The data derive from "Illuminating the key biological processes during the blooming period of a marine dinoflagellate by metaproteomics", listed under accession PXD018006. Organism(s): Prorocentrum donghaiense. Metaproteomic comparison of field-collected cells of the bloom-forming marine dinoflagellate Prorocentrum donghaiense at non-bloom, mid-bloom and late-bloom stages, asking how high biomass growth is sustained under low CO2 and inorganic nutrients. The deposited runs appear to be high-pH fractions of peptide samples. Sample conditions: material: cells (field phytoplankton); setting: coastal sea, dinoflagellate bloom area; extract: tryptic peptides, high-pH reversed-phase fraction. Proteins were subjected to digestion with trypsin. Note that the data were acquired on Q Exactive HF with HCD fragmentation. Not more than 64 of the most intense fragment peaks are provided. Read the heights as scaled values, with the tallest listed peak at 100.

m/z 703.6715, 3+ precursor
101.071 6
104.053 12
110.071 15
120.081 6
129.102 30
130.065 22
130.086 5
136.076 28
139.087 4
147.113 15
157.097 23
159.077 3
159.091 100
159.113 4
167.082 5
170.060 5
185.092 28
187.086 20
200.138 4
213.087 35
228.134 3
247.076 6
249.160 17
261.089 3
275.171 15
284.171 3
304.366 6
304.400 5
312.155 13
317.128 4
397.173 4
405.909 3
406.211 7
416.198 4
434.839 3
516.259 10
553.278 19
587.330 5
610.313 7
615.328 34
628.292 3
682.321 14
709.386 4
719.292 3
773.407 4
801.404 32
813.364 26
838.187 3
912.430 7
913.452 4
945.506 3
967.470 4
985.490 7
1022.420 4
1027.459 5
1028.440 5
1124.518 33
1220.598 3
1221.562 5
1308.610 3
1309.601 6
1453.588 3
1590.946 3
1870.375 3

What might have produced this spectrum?
1. KAGMQVWPSPDVMEFMGAK (0.99)

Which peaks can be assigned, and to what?
- 101.071: immonium Q
- 104.053: immonium M
- 120.081: b3-H2O++
- 129.102: y1-H2O+
- 130.086: y1-NH3+
- 147.113: y1+
- 157.097: internal PS-CO
- 159.091: immonium W
- 167.082: internal PS-H2O
- 185.092: internal PS
- 200.138: b2+
- 213.087: internal PD
- 228.134: internal QV
- 261.089: internal ME
- 275.171: y3+
- 312.155: internal PDV
- 317.128: internal GMQ
- 397.173: internal PSPD
- 406.211: y4+
- 416.198: internal GMQV
- 516.259: b5+
- 553.278: y5+
- 587.330: a6+
- 615.328: b6+
- 682.321: y6+
- 773.407: a7+
- 801.404: b7+
- 813.364: y7+
- 912.430: y8+
- 967.470: b9-H2O+
- 985.490: b9+
- 1027.459: y9+
- 1124.518: y10+

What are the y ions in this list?
y1, y3, y4, y5, y6, y7, y8, y9 and y10.

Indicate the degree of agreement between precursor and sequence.
The mass error is +1.6 ppm, as the calculated m/z is 703.6704.